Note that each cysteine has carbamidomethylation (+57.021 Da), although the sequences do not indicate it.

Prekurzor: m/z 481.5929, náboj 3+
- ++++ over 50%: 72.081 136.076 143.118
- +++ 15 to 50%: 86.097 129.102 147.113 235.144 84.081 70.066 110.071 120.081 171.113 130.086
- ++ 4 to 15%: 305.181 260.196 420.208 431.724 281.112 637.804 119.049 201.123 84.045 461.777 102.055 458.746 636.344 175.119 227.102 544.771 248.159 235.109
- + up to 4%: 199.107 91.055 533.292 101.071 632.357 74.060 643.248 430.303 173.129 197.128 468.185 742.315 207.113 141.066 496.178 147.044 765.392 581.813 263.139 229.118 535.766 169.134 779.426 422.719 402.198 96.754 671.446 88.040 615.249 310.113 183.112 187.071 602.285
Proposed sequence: YVEEHNLQAVLK
Reliability: very high
Calculated monoisotopic mass: 1441.7565 Da; Error: +0.2 ppm; Explained intensity: 73%; Source protein: cAMP-dependent protein kinase regulatory subunit (TRIADDRAFT_37279, B3RMG4); Order not shown by the fragments: Y1-V2, H5-N6, L7-Q8, A9-V10
Peak labels: {"imm(V)": 72.08, "y1^2": 74.06, "imm(E-H2O)": 84.05, "imm(K-NH3)": 84.08, "imm(L/I)": 86.10, "imm(Q)": 101.07, "imm(E)": 102.06, "imm(H)": 110.07, "y1-H2O": 129.10, "y1-NH3": 130.09, "imm(Y)": 136.08, "int AV-CO": 143.12, "y1": 147.11, "int AV": 171.11, "int VE-CO": 201.12, "int VE": 229.12, "a2": 235.14, "y2": 260.20, "b2": 263.14, "y4": 430.30, "y8^2": 461.78, "y10-H2O^2": 581.81, "y6": 671.45}

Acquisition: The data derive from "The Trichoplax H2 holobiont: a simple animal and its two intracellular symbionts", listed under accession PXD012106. The specimen is from Trichoplax sp. H2. FASP digestion of pooled Trichoplax (10 or 30 animals), 0.8-3 ug peptide, nanoLC 75 cm C18 column with 460 min gradient, Q Exactive Plus. Sample conditions: material: whole animals. The protease used was trypsin. Fragmentation type: HCD.